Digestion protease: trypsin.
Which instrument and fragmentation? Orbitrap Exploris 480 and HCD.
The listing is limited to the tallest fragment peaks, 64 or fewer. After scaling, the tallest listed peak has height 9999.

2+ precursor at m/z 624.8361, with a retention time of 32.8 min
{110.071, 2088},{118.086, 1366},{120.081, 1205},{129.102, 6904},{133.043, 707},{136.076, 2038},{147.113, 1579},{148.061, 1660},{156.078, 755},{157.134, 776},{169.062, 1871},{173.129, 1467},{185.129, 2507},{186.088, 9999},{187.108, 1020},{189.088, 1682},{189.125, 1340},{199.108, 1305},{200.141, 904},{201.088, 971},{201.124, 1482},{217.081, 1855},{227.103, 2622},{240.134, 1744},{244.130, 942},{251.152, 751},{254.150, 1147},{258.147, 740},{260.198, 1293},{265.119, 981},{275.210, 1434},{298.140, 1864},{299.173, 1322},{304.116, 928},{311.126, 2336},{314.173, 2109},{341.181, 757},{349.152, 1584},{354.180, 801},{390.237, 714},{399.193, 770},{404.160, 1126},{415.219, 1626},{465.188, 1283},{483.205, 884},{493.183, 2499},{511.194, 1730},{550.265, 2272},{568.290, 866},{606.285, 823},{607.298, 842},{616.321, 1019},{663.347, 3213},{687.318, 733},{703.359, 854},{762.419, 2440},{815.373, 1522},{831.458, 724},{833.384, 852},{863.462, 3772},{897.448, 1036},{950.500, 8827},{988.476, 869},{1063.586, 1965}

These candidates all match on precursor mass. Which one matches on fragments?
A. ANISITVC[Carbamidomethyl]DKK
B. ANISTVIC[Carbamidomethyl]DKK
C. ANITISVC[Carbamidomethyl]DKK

B, peptide ANISTVIC[Carbamidomethyl]DKK. Matching the b and y ions to the spectrum gives 9 for A, 11 for B and 8 for C.

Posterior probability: 0.99
Assignments:
m/z 129.102: y1-18
m/z 133.043: immonium C(cam)
m/z 147.113: y1
m/z 169.062: b2-17
m/z 186.088: b2
m/z 275.210: y2
m/z 299.173: b3
m/z 390.237: y3
m/z 404.160: internal C[Carbamidomethyl]DK
m/z 550.265: y4
m/z 616.321: p-17^2
m/z 663.347: y5
m/z 762.419: y6
m/z 863.462: y7
m/z 950.500: y8
m/z 1063.586: y9